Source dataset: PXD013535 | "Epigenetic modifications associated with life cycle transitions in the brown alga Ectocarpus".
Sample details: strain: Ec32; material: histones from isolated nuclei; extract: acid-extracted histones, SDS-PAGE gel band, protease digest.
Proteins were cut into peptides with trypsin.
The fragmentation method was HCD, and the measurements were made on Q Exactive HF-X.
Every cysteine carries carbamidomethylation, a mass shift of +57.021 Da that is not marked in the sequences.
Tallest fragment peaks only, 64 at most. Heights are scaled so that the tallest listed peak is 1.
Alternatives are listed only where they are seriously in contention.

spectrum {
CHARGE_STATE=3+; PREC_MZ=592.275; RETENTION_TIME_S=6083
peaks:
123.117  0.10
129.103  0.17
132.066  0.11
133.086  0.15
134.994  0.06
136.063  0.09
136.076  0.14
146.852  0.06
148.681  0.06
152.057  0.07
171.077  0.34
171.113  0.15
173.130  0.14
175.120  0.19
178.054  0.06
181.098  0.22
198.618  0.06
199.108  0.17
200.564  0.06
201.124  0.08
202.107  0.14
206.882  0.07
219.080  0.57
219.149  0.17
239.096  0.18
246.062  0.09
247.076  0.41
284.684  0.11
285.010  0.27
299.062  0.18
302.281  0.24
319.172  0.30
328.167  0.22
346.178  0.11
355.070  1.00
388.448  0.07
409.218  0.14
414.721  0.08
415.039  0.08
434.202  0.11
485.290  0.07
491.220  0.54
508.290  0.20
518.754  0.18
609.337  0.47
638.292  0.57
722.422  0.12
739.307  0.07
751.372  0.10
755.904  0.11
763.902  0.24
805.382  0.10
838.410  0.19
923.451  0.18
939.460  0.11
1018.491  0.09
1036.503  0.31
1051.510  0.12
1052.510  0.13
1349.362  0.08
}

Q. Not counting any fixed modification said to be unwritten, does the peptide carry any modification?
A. No.

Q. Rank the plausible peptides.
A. {"DMFPTFPTSLFGDGSR": "very strong"}

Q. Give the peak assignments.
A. 219.08 (a2), 638.29 (y6), 491.22 (y5), 247.08 (b2), 1036.50 (y10), 319.17 (y3), 328.17 (int FPT-H2O), 175.12 (y1), 838.41 (y8), 518.75 (y10^2), 434.20 (y4), 346.18 (int FPT), 939.46 (y9), 751.37 (y7), 1018.49 (y10-H2O), 739.31 (b6)
Probable second peptide in the scan: VFYRDIEQLTVYAR, charge 3, m/z 591.65; its peaks: 409.22 (y3), 508.29 (y4), 609.34 (y5), 722.42 (y6)